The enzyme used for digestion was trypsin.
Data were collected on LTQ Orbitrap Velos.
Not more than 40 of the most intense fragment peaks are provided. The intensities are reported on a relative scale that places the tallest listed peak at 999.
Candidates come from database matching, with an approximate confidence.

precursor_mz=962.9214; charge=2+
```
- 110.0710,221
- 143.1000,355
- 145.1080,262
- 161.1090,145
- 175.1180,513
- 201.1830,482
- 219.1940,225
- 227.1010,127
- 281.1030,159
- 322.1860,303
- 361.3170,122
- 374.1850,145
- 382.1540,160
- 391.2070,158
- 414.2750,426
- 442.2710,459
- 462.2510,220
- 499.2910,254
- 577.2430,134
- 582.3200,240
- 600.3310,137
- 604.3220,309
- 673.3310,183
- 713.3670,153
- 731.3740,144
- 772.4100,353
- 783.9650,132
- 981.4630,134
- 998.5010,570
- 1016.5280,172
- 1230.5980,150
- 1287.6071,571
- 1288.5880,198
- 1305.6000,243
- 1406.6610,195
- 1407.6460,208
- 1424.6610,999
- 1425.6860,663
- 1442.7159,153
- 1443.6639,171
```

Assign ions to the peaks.
m/z 175.12: y1 +R
m/z 322.19: y2 +F
m/z 442.27: b1 +(itraq8)-H
m/z 499.29: b2 +G
m/z 600.33: b3 +T
m/z 731.37: b4 +M
m/z 391.21: y3-H3PO4
m/z 462.25: y4-H3PO4
m/z 604.32: y6-H3PO4
m/z 582.32: b3-H2O
m/z 713.37: b4-H2O
m/z 414.28: a1
m/z 110.07: imm(H)

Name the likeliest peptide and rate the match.
(itraq8)-HGTMPEVS(ph)AAAS(ph)FR - probable, 90% / (itraq8)-HGT(ph)MPEVSAAAS(ph)FR - outside chance, 10%

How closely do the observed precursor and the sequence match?
Compared with the calculated m/z (962.9202), the error amounts to +1.3 ppm.

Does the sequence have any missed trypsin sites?
No missed sites.

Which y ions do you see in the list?
y1 and y2.

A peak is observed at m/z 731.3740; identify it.
Ion: b4. m/z: 731.3740. Corresponds to the first 4 residues (HGTM), charge 1+.